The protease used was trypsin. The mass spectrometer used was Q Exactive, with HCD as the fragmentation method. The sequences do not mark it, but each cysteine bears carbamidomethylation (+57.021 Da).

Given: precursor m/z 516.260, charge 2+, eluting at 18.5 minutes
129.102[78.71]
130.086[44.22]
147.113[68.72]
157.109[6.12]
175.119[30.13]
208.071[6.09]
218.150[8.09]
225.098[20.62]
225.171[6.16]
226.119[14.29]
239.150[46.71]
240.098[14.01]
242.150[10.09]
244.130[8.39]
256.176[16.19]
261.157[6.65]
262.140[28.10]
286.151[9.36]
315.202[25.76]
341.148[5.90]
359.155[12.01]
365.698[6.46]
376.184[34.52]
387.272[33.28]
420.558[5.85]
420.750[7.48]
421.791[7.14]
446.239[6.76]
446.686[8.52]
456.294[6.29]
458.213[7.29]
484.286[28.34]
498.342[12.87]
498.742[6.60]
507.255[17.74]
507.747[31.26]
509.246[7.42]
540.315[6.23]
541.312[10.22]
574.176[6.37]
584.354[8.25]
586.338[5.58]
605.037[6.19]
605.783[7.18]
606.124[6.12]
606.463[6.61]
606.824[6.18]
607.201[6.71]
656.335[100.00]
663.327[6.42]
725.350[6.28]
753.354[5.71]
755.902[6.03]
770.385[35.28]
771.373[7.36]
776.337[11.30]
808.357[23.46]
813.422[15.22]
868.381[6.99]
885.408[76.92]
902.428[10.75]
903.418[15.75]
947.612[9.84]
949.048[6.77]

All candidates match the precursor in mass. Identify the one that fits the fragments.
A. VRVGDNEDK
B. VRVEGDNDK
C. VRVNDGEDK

Answer B: VRVEGDNDK. Matched b and y ions per candidate: 6 for A, 10 for B and 6 for C.

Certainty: 99%
Fragment assignments: 147.113 (y1+), 262.140 (y2+), 376.184 (y3+), 776.337 (y7+), 256.176 (b2+), 484.286 (b4+), 541.312 (b5+), 656.335 (b6+), 770.385 (b7+), 885.408 (b8+), 129.102 (y1-H2O+), 130.086 (y1-NH3+), 244.130 (y2-H2O+), 359.155 (y3-NH3+), 458.213 (y8-NH3++), 239.150 (b2-NH3+), 753.354 (b7-NH3+), 868.381 (b8-NH3+), 456.294 (a4+), 507.255 (precursor-H2O++), 507.747 (precursor-NH3++)